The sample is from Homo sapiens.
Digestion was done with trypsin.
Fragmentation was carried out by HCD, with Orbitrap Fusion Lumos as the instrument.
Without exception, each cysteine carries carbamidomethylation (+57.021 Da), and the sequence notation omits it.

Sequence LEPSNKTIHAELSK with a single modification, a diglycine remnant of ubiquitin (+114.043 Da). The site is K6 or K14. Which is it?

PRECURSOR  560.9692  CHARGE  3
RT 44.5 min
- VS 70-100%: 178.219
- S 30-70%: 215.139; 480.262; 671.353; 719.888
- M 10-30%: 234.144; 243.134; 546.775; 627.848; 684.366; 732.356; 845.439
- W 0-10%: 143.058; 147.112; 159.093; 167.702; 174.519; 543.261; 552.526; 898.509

site: K6 | peptide: LEPSNK(gg)TIHAELSK. Fits K6, not K14: y2 at 234.144, y6 at 684.366 and y8 at 898.509.

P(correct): 99%
Identified fragments: 147.11: y1; 215.14: a2; 234.14: y2; 243.13: b2; 480.26: y12+++; 627.85: y10++; 671.35: y11++; 684.37: y6; 719.89: y12++; 898.51: y8